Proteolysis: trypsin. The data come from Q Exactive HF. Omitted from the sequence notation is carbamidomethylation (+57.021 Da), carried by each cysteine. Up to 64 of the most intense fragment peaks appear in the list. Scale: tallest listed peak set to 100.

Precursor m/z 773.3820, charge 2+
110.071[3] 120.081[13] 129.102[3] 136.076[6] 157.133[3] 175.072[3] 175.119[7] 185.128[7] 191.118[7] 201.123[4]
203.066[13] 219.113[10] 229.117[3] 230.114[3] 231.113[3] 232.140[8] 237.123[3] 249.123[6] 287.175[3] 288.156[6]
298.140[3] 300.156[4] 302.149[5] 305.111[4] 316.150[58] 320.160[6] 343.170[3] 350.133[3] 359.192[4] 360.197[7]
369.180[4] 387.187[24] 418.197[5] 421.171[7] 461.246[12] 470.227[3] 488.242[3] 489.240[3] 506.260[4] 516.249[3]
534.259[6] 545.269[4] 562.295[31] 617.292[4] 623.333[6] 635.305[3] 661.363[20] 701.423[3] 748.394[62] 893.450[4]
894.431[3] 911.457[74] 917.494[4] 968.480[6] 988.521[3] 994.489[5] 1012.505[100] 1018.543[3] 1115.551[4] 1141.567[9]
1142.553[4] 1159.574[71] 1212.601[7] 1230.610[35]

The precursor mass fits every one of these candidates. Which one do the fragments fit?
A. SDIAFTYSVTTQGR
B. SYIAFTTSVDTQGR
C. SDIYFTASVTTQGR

A fits best. The b and y ions that match come to 16 for A, 4 for B and 10 for C.

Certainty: high
Fragment annotation: 120.081 -> immonium F, 136.076 -> immonium Y, 157.133 -> int. IA-CO, 175.072 -> a2+, 175.119 -> y1+, 185.128 -> int. IA, 191.118 -> int. AF-CO, 201.123 -> int. VT, 203.066 -> b2+, 219.113 -> int. AF, 229.117 -> int. DI, 230.114 -> int. TQ, 231.113 -> int. FT-H2O, 232.140 -> y2+, 249.123 -> int. FT, 288.156 -> a3+, 298.140 -> b3-H2O+, 300.156 -> int. DIA, 302.149 -> int. AFT-H2O, 316.150 -> b3+, 320.160 -> int. AFT, 343.170 -> y3-NH3+, 359.192 -> a4+, 360.197 -> y3+, 369.180 -> b4-H2O+, 387.187 -> b4+, 461.246 -> y4+, 506.260 -> a5+, 516.249 -> b5-H2O+, 534.259 -> b5+, 545.269 -> y5-NH3+, 562.295 -> y5+, 617.292 -> b6-H2O+, 635.305 -> b6+, 661.363 -> y6+, 748.394 -> y7+, 893.450 -> y8-H2O+, 894.431 -> y8-NH3+, 911.457 -> y8+, 994.489 -> y9-H2O+, 1012.505 -> y9+, 1141.567 -> y10-H2O+, 1142.553 -> y10-NH3+, 1159.574 -> y10+, 1212.601 -> y11-H2O+, 1230.610 -> y11+
Probably co-isolated: IMIHQPLGGAQGQATDIEIQAK (3+), giving 623.333 -> b5+, 701.423 -> y6+, 917.494 -> y8+, 1018.543 -> b10+